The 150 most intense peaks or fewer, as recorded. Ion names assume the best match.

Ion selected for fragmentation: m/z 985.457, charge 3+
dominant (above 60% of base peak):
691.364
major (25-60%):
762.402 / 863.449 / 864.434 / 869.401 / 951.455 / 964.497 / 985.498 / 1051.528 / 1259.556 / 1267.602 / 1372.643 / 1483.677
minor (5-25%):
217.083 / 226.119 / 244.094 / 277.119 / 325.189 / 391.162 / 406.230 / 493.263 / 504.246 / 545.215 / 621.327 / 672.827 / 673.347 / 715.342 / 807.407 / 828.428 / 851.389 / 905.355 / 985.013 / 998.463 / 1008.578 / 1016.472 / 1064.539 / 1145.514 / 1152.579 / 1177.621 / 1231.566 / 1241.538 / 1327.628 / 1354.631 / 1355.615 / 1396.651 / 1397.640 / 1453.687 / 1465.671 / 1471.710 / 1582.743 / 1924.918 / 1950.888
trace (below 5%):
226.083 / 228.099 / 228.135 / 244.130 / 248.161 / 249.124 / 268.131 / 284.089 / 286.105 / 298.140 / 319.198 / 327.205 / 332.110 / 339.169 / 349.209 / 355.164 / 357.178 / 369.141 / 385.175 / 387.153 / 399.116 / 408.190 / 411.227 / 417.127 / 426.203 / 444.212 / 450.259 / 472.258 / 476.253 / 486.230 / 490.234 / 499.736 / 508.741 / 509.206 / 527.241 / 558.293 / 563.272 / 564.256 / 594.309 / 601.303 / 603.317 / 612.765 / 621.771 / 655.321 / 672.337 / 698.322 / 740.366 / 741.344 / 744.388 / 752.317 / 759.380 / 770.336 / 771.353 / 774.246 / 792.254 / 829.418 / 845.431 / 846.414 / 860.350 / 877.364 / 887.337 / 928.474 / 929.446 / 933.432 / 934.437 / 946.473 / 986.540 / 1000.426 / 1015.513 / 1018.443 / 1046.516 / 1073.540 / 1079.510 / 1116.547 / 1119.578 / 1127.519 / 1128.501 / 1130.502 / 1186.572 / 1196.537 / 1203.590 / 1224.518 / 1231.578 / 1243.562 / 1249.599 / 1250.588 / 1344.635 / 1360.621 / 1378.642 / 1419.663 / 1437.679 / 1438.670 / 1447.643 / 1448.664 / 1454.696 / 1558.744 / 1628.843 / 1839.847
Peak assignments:
| m/z | ion |
|---|---|
| 217.08 | int(SE) |
| 226.08 | int(EN-H2O) |
| 226.12 | int(PQ) |
| 228.14 | int(QV) |
| 244.09 | int(EN) |
| 244.13 | int(DK) |
| 248.16 | y2 |
| 249.12 | int(FE-CO) |
| 277.12 | int(FE) |
| 284.09 | b3-H2O |
| 319.20 | y3 |
| 325.19 | int(PQV) |
| 327.21 | int(NIV) |
| 332.11 | int(SES(fo)) |
| 339.17 | int(ENI-H2O) |
| 357.18 | int(ENI) |
| 391.16 | int(FEN) |
| 399.12 | b4-H2O |
| 406.23 | y4 |
| 417.13 | b4 |
| 426.20 | b8-H2O++ |
| 444.21 | int(PTSSA) |
| 472.26 | int(PQVF) |
| 490.23 | int(VFEN) |
| 493.26 | y5 |
| 499.74 | b9-H2O++ |
| 504.25 | int(QVFE) |
| 508.74 | b9++ |
| 564.26 | b10-H2O++ |
| 594.31 | y6 |
| 601.30 | int(PQVFE) |
| 621.77 | b11-NH3++ |
| 673.35 | y7-H2O |
| 691.36 | y7 |
| 715.34 | int(PQVFEN) |
| 744.39 | y8-H2O |
| 752.32 | b7-H2O |
| 762.40 | y8 |
| 770.34 | b7 |
| 845.43 | y9-H2O |
| 851.39 | b8-H2O |
| 863.45 | y9 |
| 869.40 | b8 |
| 964.50 | y10 |
| 998.46 | b9-H2O |
| 1016.47 | b9 |
| 1051.53 | y11 |
| 1145.51 | b10 |
| 1152.58 | y12 |
| 1231.57 | b23++ |
| 1241.54 | b11-H2O |
| 1249.60 | y13-H2O |
| 1259.56 | b11 |
| 1267.60 | y13 |
| 1354.63 | b12-H2O |
| 1355.62 | b12-NH3 |
| 1372.64 | b12 |
| 1378.64 | y14-H2O |
| 1396.65 | y14 |
| 1453.69 | b13-H2O |
| 1454.70 | b13-H2O isotope |
| 1465.67 | y15-H2O |
| 1471.71 | b13 |
| 1483.68 | y15 |
| 1558.74 | b14 |
| 1582.74 | y16 |
Potential peptides:
1. EGDDKPQVFENIVSES(fo)TSTTAPTSSATK - 90%
Mods: formylation on S16
Theoretical neutral mass: 2953.3676 Da
Share of listed intensity explained: 66%
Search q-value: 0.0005
Measured neutral mass: 2953.349 Da
Order not shown by the fragments: E1-D4, K5-Q7, T27-K28

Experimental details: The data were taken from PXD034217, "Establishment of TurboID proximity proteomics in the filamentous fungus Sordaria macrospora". Sampled organism(s): Sordaria macrospora. Sample conditions: material: mycelium; medium: Sordaria Westergaard's medium with 50 nM biotin and 40 mg/L arginine; time: 4 days growth; treatment: biotin boost 10 µM, 30 min; extract: biotin affinity purification (Strep-Tactin). Protease used: trypsin. Instrument for these spectra: Q Exactive HF. Peaks come from MaxQuant's processed lists, in which most multiply charged fragments are given as 1+.